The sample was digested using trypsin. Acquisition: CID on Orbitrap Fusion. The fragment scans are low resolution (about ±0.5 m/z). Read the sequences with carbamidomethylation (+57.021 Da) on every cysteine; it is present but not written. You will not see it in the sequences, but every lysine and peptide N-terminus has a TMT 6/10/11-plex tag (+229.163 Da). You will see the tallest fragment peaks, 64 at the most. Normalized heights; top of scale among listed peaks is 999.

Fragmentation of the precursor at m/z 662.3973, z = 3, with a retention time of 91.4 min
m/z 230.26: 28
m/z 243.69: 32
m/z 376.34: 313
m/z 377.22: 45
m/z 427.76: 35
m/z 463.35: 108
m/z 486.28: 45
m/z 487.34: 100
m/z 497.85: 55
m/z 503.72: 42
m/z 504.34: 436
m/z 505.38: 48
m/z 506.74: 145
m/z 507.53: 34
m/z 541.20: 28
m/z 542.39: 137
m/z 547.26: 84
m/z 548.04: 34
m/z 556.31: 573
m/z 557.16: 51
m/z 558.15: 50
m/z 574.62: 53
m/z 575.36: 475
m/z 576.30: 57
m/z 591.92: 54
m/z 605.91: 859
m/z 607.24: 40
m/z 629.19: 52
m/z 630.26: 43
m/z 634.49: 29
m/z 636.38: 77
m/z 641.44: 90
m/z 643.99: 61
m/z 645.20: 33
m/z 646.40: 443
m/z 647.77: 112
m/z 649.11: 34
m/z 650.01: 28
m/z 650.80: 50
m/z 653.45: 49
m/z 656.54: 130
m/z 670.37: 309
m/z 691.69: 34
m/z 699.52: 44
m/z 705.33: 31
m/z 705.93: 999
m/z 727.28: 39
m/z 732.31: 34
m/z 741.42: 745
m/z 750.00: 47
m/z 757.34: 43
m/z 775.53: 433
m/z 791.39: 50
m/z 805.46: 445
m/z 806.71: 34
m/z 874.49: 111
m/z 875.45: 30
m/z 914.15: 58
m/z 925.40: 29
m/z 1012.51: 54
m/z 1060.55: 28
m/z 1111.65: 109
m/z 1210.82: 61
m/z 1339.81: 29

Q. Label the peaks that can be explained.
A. y1 = 376.34, y2 = 504.34, y3 = 575.36, y4 = 646.40, y5 = 775.53, y6 = 874.49, y8 = 1060.55, y10 2+ = 643.99, b4 = 699.52, b6 2+ = 463.35, b7 = 1012.51, b7 2+ = 506.74, b8 = 1111.65, b8 2+ = 556.31, b9 = 1210.82, b9 2+ = 605.91, b10 = 1339.81, b10 2+ = 670.37, b11 2+ = 705.93, b12 2+ = 741.42, b13 2+ = 805.46, y2-H2O = 486.28, y5-H2O = 757.34, b8-H2O 2+ = 547.26, y7 2+ or y2-NH3 = 487.34, precursor-H2O 3+ = 656.54, y1 13C = 377.22, y2 13C = 505.38, y3 13C = 576.30, y6 13C = 875.45

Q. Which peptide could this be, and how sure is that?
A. RLVTPESVVEAAQK, very strong, 99%